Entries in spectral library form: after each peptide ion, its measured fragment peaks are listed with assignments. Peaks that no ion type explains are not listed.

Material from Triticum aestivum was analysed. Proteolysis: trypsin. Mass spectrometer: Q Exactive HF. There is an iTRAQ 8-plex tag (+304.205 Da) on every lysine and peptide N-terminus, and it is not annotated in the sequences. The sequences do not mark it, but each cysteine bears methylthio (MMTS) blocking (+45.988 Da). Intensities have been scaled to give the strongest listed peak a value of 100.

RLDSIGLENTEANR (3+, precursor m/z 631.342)
102.055	13	immonium E
112.086	22	immonium R-NH3
158.091	18	y1-NH3
175.118	100	y1
305.208	20	whole tag
345.213	94	b3 2+
360.197	30	y3
388.729	33	b4 2+
445.269	16	b5 2+
473.783	71	b6 2+
489.237	18	y4
530.321	18	b7 2+
590.287	32	y5
594.843	31	b8 2+
625.663	26	p-NH3 3+
651.861	17	b9 2+
672.390	15	b3-NH3
687.302	12	y6-NH3
689.414	21	b3
704.331	62	y6
759.417	15	b4-NH3
793.927	25	b12-NH3 2+
833.371	36	y7
946.549	41	b6
1003.477	24	y9
1203.595	30	y11
Assignment confidence: very strong, 99%

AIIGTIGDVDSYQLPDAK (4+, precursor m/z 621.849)
101.071	18	immonium Q
136.075	80	immonium Y
187.107	7	int. DV-CO
203.066	7	int. DS
213.087	14	int. PD
215.102	8	int. DV
284.124	9	int. PDA
286.139	8	int. IGD
292.129	14	int. YQ
305.209	14	whole tag
367.719	46	y4 2+
376.247	62	b1
451.315	27	y1
489.330	100	b2
522.352	55	y2
602.414	35	b3
637.378	26	y3
659.435	28	b4
734.431	100	y4
742.470	40	b5-H2O
760.481	28	b5
847.517	17	y5
855.555	7	b6-H2O
975.570	8	y6
1027.604	11	b8-H2O
1045.609	11	b8
Assignment confidence: very strong, 99%

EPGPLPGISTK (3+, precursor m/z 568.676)
252.134	9	int. PGP
268.165	14	int. GPL
305.209	23	whole tag
434.252	100	b1
451.314	75	y1
453.779	27	y6 2+
519.292	8	int. PGPLPG
552.361	23	y2
570.314	29	b3-H2O
588.325	48	b3
639.393	50	y3
770.465	17	a5
798.461	45	b5
809.501	18	y5
906.550	30	y6
952.531	11	b7
Assignment confidence: very strong, 99%

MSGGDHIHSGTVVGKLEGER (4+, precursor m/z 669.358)
110.071	100	immonium H
112.087	10	immonium R-NH3
175.119	75	y1
305.209	20	whole tag
361.183	11	y3
436.251	14	b1
445.209	39	b6 2+
558.312	16	y13 3+
603.309	16	y5
665.102	9	p-NH3 4+
724.922	15	y11 2+
752.352	59	b5
768.437	31	y12 2+
836.964	26	y13 2+
861.411	9	a6
889.409	30	b6
1002.491	13	b7
1092.621	9	y7
Assignment confidence: very strong, 99%

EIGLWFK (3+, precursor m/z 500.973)
159.091	100	immonium W
299.696	4	y2 2+
305.211	7	whole tag
384.221	6	y3-NH3 2+
406.258	6	a1
434.252	42	b1
451.315	49	y1
519.342	3	a2
547.336	14	b2
598.383	39	y2
604.357	77	b3
689.446	13	a4
717.441	43	b4
784.465	7	y3
875.519	3	a5
903.512	7	b5
Assignment confidence: very strong, 99%